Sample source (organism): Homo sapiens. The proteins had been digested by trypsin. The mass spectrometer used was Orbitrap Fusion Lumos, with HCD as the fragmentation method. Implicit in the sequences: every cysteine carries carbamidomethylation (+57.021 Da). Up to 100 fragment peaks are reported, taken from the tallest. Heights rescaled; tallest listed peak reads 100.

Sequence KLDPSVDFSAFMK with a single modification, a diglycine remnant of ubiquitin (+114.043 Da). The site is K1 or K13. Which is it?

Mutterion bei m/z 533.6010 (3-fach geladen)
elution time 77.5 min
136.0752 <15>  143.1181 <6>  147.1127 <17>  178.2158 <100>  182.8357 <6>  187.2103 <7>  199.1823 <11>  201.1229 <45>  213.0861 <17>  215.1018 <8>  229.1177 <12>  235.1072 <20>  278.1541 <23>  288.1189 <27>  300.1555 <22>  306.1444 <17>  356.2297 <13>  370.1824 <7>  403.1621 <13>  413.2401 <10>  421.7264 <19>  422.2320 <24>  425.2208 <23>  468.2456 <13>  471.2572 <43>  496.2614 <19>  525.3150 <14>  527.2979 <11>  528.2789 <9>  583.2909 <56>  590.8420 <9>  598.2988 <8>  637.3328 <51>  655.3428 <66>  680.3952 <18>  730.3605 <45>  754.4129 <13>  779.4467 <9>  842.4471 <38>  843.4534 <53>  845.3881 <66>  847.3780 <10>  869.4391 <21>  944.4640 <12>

It is K1, and not K13, that fits y5+ at 583.2909, b5+ at 655.3428 and y7+ at 845.3881. The modified site is K1, giving K(gg)LDPSVDFSAFMK.

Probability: 0.99
Matched peaks: y1+ = 147.1127 | int. LD-CO = 201.1229 | int. DP = 213.0861 | int. VD = 215.1018 | int. LD = 229.1177 | int. FS = 235.1072 | y2+ = 278.1541 | int. FSA = 306.1444 | b2+ = 356.2297 | y3+ = 425.2208 | b3+ = 471.2572 | y4+ = 496.2614 | y5+ = 583.2909 | b5-H2O+ = 637.3328 | b5+ = 655.3428 | y6+ = 730.3605 | b6+ = 754.4129 | y7+ = 845.3881 | b7+ = 869.4391 | y8+ = 944.4640